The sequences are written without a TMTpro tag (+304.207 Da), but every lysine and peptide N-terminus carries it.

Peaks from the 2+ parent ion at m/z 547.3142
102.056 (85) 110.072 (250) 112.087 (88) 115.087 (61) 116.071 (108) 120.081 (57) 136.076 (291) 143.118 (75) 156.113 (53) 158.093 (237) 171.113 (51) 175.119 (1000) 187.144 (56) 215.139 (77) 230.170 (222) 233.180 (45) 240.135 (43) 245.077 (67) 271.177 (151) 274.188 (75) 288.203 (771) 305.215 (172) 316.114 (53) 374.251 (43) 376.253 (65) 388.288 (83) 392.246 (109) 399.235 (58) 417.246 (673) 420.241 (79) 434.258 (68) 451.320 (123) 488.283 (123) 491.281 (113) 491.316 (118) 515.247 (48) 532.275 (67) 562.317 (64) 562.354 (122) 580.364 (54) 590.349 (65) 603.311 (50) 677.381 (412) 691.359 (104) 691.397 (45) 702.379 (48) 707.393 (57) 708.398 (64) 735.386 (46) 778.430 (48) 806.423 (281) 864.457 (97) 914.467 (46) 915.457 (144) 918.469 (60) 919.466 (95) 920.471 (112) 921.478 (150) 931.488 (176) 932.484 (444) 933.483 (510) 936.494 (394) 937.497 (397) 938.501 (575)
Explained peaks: y1 = 175.12, y2 = 288.20, y3 = 417.25, y4 = 532.28, y5 = 603.31, y6 = 702.38, b1 = 392.25, b2 = 491.32, b3 = 562.35, b4 = 677.38, b5 = 806.42, y1-NH3 = 158.09, y2-NH3 = 271.18, y3-H2O = 399.24, y4-NH3 = 515.25, a5 = 778.43, ADE internal = 316.11, E immonium = 102.06, R-NH3 immonium = 112.09, whole tag = 305.22
Likeliest peptide: SVADELR, probability 99%
PTMs: only the fixed ones
Chemical formula: C40[13C]7H81N11[15N]2O16
Precursor mass error: +3.5 ppm
Explained intensity: 44%
Backbone bonds with an ion: 6 of 6
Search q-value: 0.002
Neutral mass: 1092.614 Da

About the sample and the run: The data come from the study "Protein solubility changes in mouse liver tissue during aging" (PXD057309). This sample is of Mus musculus origin. Conditions of this sample: run type: fraction series; material: liver; fraction: 15. The protease used was trypsin. Recorded with HCD fragmentation (instrument: Orbitrap Exploris 480).